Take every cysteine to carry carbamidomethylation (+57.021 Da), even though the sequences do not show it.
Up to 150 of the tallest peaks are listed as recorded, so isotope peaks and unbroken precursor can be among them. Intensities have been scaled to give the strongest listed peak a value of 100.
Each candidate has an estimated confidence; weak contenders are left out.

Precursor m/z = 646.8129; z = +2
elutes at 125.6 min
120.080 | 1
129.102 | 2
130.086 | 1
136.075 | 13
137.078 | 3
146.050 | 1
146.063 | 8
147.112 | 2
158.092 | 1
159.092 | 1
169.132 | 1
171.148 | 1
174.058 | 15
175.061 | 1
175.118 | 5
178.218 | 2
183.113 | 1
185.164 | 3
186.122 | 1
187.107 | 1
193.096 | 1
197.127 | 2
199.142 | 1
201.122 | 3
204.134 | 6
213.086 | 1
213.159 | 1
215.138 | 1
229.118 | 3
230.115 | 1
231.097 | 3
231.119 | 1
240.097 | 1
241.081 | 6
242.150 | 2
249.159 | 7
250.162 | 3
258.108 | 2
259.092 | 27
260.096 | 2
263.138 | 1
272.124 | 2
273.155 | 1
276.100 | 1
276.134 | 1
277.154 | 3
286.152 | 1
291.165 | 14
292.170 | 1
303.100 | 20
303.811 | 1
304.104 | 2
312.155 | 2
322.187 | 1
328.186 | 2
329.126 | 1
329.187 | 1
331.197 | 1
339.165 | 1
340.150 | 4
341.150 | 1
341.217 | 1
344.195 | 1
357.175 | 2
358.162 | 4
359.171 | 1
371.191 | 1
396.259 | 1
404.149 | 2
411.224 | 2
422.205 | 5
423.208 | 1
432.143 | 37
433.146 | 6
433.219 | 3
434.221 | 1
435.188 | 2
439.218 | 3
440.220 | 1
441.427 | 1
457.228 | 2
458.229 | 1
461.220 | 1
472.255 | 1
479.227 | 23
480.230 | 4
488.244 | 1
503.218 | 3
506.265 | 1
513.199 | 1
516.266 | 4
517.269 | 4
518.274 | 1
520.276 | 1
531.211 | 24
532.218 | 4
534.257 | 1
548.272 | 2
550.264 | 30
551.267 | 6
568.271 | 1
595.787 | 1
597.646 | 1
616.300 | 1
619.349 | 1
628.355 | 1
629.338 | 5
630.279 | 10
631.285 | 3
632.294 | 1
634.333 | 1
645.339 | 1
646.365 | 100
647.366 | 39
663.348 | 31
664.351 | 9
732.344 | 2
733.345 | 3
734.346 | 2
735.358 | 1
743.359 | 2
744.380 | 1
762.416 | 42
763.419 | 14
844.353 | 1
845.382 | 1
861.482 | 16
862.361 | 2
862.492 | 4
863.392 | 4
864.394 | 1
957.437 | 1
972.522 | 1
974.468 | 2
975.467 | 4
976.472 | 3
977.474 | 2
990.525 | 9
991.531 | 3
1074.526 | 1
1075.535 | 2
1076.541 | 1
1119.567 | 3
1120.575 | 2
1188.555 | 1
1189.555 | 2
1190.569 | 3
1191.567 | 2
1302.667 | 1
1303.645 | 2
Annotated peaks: y1 (147.112), y2 (204.134), y3 (291.165), y4 (422.205), y5 (479.227), y6 (550.264), y7 (663.348), y8 (762.416), y9 (861.482), y10 (990.525), y11 (1119.567), b1 (174.058), b2 (303.100), b3 (432.143), b4 (531.211), b5 (630.279), b6 (743.359), y1-H2O (129.102), y1-NH3 (130.086), y2-H2O (186.122), y2-NH3 (187.107), y3-H2O (273.155), y5-H2O (461.220), y10-H2O (972.522), b4-H2O (513.199), a1 (146.063), a3 (404.149), a4 (503.218), int(VV-CO) (171.148), int(VI-CO) (185.164), int(VV) (199.142), int(EV-CO) (201.122), int(VI) (213.159), int(EV) (229.118), int(EE-CO) (231.097), int(EE-H2O) (241.081), int(IAG) (242.150), int(EE) (259.092), int(GMS) (276.100), int(EVV) (328.186), int(EEV-H2O) (340.150), int(VIAG) (341.217), int(EEV) (358.162), int(EEVV) (457.228), b1 iso1 (175.061), int(EE) iso1 (260.096), y3 iso1 (292.170), b2 iso1 (304.104), int(EVV) iso1 (329.187), int(EEV-H2O) iso1 (341.150), y4 iso1 (423.208), b3 iso1 (433.146), int(EEVV) iso1 (458.229), y5 iso1 (480.230), b4 iso1 (532.218), y6 iso1 (551.267), b5 iso1 (631.285), b5 iso2 (632.294), y7 iso1 (664.351), y8 iso1 (763.419), y9 iso1 (862.492), y10 iso1 (991.531), y11 iso1 (1120.575)
Rank 1: [+42.0106]-MEEVVIAGMSGK, probability 99%
Formula: C54H93N13O19S2
Share of listed intensity explained: 60%
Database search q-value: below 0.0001
From protein: Fatty acid synthase (FASN, P49327)
Residues: 1-12
Organism: Homo sapiens
Precursor neutral mass: 1291.611 Da
Residues the ladder does not order: none
Another precursor seems to contribute: YLQEVIDVLETDGHFR, 3+, precursor 645.33. Ions: y1 (175.118), b2 (277.154), y2 (322.187), y4 (516.266), b4 (534.257), y6 (732.344), y8 (974.468), y10 (1188.555)

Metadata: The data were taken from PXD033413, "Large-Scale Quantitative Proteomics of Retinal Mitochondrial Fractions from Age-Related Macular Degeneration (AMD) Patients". The sample was sourced from Homo sapiens. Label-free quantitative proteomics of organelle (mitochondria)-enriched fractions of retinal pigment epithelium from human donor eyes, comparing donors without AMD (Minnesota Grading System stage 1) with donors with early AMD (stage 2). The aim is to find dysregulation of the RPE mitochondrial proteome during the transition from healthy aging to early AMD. Sample details: material: retinal pigment epithelium, organelle-enriched fraction; clinical group: early AMD (Minnesota Grading System stage 2). Digested with trypsin. The instrument in this experiment was Orbitrap Fusion Lumos.